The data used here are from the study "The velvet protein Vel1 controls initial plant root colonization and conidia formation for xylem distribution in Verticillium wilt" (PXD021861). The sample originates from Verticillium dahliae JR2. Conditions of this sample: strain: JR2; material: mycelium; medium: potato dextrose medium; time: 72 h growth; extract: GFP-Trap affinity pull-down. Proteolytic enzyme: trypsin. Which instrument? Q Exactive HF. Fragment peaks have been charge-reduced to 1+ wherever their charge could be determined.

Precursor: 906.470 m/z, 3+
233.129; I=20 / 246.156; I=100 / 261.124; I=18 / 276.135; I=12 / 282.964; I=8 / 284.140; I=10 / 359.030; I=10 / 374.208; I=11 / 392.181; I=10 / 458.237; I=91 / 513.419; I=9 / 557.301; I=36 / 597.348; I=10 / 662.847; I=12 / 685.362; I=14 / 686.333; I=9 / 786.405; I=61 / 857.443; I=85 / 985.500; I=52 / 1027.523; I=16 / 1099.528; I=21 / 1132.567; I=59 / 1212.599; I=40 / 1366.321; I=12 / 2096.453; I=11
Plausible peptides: {"GGAPWGQFLGGALPYLFQATQVPDAR": 0.90}
Mods: none
Intensity explained: 85%
Backbone bonds with an ion: 10 of 25
Precursor neutral mass: 2716.388 Da
What each peak is: 246.156 y2 | 458.237 y4 | 557.301 y5 | 685.362 y6 | 786.405 y7 | 857.443 y8 | 985.500 y9 | 1132.567 y10 | 1099.528 b12 | 1212.599 b13 | 233.129 int PY-CO | 261.124 int PY | 276.135 int QF | 284.140 int PW | 374.208 int LPY